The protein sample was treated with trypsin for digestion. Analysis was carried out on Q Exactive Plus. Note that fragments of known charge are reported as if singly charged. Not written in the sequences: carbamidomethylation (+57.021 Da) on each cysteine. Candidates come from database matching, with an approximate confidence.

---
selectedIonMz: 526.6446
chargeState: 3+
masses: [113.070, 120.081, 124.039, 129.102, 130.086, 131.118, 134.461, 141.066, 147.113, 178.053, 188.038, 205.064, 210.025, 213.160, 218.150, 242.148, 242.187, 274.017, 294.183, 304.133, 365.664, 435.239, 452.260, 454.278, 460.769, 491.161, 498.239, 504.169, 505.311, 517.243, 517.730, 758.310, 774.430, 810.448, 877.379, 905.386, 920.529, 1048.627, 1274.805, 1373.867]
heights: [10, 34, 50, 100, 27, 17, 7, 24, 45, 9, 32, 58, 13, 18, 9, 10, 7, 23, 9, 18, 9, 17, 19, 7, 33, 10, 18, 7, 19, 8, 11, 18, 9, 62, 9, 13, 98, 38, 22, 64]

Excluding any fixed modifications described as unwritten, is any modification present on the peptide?
Yes, specifically oxidation on M2.

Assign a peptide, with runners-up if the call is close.
GM(+15.99)VIIKPGSVKPHAK [confident, 99%]

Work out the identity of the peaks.
mz,ion
129.102,y1-H2O
130.086,y1-NH3
141.066,b2-CH4SO
147.113,y1
205.064,b2
213.160,internal VI
218.150,y2
242.187,internal IK
304.133,b3
435.239,y4-NH3
452.260,y4
460.769,y9^2
505.311,parent-CH4SO^3
920.529,y9
1048.627,y10
1373.867,y13